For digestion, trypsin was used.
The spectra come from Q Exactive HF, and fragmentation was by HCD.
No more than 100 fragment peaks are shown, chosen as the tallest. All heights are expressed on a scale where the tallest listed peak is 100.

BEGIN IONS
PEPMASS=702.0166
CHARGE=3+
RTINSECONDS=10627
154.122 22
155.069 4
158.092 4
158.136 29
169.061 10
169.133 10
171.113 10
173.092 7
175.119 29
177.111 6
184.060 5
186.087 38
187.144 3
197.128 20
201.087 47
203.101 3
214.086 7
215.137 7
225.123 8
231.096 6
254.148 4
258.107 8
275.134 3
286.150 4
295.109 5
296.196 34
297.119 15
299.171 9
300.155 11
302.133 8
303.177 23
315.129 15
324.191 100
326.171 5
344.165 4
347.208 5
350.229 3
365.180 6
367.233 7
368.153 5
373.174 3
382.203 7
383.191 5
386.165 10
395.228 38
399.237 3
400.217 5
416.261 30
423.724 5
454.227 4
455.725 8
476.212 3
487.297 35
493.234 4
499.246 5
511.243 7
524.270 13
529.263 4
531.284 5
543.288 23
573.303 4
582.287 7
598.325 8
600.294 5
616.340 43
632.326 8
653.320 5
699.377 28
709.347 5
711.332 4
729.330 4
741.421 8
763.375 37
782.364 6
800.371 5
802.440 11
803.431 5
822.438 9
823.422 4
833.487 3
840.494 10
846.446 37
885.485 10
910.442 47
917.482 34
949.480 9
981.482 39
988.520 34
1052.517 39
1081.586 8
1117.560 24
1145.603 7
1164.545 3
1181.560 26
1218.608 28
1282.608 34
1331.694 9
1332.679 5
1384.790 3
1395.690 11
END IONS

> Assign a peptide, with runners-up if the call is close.
(-17.03)-QLVAEGQLTEAAFM(+15.99)EALQR - 99%

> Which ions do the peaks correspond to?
{"175.119": "y1", "303.177": "y2", "416.261": "y3", "487.297": "y4", "616.340": "y5", "763.375": "y6", "910.442": "y7", "455.725": "y7(2+)", "981.482": "y8", "1181.560": "y10", "1282.608": "y11", "1395.690": "y12", "225.123": "b2", "324.191": "b3", "395.228": "b4", "524.270": "b5", "709.347": "b7", "822.438": "b8", "1052.517": "b10", "158.092": "y1-NH3", "286.150": "y2-NH3", "399.237": "y3-NH3", "598.325": "y5-H2O", "699.377": "y6-CH4SO", "846.446": "y7-CH4SO", "423.724": "y7-CH4SO(2+)", "917.482": "y8-CH4SO", "988.520": "y9-CH4SO", "1117.560": "y10-CH4SO", "1218.608": "y11-CH4SO", "1331.694": "y12-CH4SO", "197.128": "a2", "296.196": "a3", "367.233": "a4", "171.113": "internal VA", "173.092": "internal AE-CO", "186.087": "internal GQ", "187.144": "internal LT-CO", "201.087": "internal AE", "203.101": "internal TE-CO", "215.137": "internal LT", "231.096": "internal TE", "258.107": "internal AEG", "295.109": "internal FM(+15.99)", "297.119": "internal EGQ-H2O", "299.171": "internal GQL", "300.155": "internal VAE", "302.133": "internal TEA", "315.129": "internal EGQ", "373.174": "internal TEAA", "386.165": "internal AEGQ", "400.217": "internal GQLT"}

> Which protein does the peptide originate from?
Uncharacterized protein (CHLRE_08g372000v5, A0A2K3DH99), residues 255 to 273.